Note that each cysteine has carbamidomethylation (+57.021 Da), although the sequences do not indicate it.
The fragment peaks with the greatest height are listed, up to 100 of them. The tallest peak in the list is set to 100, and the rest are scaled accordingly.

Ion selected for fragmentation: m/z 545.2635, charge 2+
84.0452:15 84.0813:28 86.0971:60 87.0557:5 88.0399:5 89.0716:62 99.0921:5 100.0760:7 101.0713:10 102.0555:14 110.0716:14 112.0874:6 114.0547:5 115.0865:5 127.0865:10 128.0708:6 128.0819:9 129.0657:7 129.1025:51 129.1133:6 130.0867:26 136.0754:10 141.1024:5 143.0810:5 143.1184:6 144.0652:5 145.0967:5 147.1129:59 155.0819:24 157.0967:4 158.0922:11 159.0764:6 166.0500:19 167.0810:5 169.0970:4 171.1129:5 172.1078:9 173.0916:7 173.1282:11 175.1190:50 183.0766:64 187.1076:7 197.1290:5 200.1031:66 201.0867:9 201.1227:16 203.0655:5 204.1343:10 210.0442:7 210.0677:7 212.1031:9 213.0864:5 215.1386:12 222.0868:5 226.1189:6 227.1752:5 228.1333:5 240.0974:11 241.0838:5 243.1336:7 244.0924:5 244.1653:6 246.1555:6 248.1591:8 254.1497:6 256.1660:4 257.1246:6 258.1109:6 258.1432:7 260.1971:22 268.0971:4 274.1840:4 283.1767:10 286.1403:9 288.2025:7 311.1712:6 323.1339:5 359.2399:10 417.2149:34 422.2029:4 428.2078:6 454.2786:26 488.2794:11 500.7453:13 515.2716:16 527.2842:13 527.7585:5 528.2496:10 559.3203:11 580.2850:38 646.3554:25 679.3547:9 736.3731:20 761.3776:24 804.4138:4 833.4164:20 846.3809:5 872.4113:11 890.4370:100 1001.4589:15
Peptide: AQEDSAELAR (0.99)
Theoretical neutral mass: 1088.5098 Da
Precursor error: +2.4 ppm
Matched intensity: 31%
Cleavages seen: 8 of 9
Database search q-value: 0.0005
Precursor neutral mass: 1088.512 Da
Peak identities:
mz,ion
84.0452,imm(E-18)
86.0971,imm(L/I)
88.0399,imm(D)
101.0713,imm(Q)
102.0555,imm(E)
112.0874,imm(R-17)
129.1133,imm(R)
158.0922,y1-17
172.1078,a2
175.1190,y1
183.0766,b2-17
200.1031,b2
246.1555,y2
359.2399,y3
488.2794,y4
500.7453,y9-18^2
559.3203,y5
646.3554,y6
761.3776,y7
872.4113,y8-18
1001.4589,y9-17

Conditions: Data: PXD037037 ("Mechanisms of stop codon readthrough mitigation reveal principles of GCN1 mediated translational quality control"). The study's record names Caenorhabditis elegans and Homo sapiens. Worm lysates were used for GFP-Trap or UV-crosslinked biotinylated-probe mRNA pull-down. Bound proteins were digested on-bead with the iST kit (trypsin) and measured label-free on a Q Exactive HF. Cleavage enzyme: trypsin. Fragmentation: HCD; instrument: Q Exactive HF.